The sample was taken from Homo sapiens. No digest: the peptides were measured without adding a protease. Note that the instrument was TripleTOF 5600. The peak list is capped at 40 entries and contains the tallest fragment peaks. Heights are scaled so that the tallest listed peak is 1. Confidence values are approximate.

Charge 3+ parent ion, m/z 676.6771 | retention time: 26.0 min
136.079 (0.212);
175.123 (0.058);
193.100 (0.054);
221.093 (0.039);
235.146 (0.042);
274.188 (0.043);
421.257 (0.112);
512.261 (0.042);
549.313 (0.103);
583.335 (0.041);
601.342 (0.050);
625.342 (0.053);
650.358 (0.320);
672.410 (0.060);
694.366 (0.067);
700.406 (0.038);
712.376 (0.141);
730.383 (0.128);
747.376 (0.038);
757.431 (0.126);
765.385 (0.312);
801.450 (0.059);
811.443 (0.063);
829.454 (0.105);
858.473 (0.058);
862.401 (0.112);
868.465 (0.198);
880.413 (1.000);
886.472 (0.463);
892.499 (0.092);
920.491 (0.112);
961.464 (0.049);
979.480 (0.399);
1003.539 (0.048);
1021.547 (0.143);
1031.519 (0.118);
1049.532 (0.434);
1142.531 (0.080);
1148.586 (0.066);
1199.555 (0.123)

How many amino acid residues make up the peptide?
Number of residues: 17.

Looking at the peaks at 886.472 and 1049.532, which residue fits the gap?
The gap amounts to 163.060; the matching residue is tyrosine (Y) at residue mass 163.063.

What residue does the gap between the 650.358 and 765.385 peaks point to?
The residue matching the gap of 115.027 is aspartate (D), residue mass 115.027.

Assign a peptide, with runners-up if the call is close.
EPRFISVGYVDDTQFVR
P(correct): 0.99

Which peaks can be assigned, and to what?
int. GY	221.093
y2	274.188
y3	421.257
b4-H2O	512.261
y4	549.313
int. PRFIS	601.342
b5-H2O	625.342
y5	650.358
int. PRFISV	700.406
b6-H2O	712.376
b6	730.383
y6-H2O	747.376
y6	765.385
b7-H2O	811.443
b7	829.454
a8	858.473
y7-H2O	862.401
b8-H2O	868.465
y7	880.413
b8	886.472
y8-H2O	961.464
y8	979.480
a9	1021.547
b9-H2O	1031.519
b9	1049.532
y9	1142.531
y10	1199.555